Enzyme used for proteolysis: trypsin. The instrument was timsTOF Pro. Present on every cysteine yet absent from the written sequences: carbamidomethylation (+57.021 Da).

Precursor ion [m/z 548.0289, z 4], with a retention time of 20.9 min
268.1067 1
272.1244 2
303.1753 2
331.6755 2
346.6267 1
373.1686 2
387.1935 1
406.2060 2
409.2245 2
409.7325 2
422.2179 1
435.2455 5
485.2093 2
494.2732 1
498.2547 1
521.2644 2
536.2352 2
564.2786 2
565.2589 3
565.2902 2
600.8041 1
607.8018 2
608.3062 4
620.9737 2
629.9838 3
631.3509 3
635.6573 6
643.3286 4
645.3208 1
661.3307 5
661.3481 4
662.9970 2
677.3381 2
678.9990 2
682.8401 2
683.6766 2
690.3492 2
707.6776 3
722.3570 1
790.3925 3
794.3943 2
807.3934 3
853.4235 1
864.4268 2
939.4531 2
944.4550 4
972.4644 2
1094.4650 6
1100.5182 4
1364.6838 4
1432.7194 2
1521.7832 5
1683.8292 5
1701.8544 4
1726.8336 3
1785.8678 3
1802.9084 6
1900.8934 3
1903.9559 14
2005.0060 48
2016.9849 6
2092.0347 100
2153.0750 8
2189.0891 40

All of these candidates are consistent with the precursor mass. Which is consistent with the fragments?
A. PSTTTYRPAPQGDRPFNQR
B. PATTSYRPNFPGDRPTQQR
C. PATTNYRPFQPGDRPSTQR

A
Matched b and y ions stand at 14 for A, 3 for B and 3 for C.

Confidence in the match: secure
Ion assignments:
  303.1753 y2
  387.1935 b4
  409.2245 y6++
  564.2786 y4
  600.8041 b11++
  607.8018 y10++
  643.3286 y11++
  661.3481 y5
  682.8401 y12-H2O++
  807.3934 b7
  972.4644 y8-NH3
  1100.5182 y9-NH3
  1364.6838 y12-H2O
  1521.7832 y13-NH3
  1683.8292 y14-H2O
  1701.8544 y14
  1785.8678 y15-NH3
  1802.9084 y15
  1903.9559 y16
  2005.0060 y17
  2092.0347 y18
  2189.0891 precursor